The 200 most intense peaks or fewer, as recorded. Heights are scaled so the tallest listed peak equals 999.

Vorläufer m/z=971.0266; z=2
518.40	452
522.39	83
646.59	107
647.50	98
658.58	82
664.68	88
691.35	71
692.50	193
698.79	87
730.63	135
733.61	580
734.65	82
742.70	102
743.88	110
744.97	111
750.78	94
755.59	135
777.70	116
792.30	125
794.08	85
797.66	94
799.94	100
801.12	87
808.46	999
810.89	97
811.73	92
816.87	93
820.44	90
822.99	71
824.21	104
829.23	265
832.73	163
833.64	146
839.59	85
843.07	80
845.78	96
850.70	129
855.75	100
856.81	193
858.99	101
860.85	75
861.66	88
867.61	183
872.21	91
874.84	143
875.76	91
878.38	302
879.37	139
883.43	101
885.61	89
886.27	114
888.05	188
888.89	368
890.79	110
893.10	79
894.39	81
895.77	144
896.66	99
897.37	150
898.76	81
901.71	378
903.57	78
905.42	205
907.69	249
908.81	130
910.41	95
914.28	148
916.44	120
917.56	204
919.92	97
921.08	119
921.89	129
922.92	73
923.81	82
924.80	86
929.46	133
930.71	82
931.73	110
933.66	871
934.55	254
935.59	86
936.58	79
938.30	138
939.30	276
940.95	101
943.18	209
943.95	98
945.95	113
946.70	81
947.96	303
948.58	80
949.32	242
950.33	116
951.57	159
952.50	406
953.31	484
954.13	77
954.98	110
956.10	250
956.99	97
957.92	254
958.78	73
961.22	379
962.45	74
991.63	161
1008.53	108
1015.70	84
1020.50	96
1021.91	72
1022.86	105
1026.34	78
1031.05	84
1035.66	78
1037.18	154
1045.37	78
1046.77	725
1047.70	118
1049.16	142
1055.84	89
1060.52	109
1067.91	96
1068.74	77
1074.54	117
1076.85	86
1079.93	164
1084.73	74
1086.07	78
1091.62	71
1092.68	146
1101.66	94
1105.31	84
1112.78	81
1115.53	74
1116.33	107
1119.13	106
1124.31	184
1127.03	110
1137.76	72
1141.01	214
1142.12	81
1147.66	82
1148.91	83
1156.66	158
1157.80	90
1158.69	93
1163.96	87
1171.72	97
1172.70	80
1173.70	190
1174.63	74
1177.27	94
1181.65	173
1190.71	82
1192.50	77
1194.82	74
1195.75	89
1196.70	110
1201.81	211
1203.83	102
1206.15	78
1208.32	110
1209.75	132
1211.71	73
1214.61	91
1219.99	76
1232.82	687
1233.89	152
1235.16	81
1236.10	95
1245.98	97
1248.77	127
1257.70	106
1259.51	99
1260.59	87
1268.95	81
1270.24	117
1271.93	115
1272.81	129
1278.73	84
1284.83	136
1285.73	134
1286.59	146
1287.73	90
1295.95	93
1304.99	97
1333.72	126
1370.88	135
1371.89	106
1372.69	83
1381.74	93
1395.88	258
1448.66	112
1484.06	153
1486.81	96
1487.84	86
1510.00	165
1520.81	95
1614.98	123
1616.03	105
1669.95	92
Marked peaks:
518.40,y4
646.59,y5 +K
733.61,y6 +S
933.66,y8 +TV
1046.77,y9 +I
1232.82,y10 +W
1395.88,y11 +Y
1510.00,y12 +N
1008.53,b8
1520.81,b13
691.35,b6-H2O
878.38,b7-NH3
1091.62,b9-H2O
1190.71,b10-H2O
1278.73,b11-NH3
734.65,y6 isotope
879.37,b7-NH3 isotope
934.55,y8 isotope
1047.70,y9 isotope
1233.89,y10 isotope
Hits:
#1 GNIFNYWITVSKPVFR, probability 99%
PTMs: none | Molecular formula: C94H137N23O22 | Theoretical neutral mass: 1940.0309 Da | Precursor mass error: +4.0 ppm | Bond coverage: 9 of 15 | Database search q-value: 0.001 | Protein: Transmembrane protein 126A (Tmem126a, Q9D8Y1) | Position in protein: 143-158 | Species: Mus musculus

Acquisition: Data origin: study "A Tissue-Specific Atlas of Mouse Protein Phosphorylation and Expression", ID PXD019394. The biological material was derived from Mus musculus. The sample: run type: fraction series; material: brain; extract: whole proteome, in-gel tryptic digest; fraction: 11. The peptides come from proteins digested with trypsin. Instrument and fragmentation method: LTQ Orbitrap, CID. Fragments were measured at unit resolution, so match them within 0.5 m/z.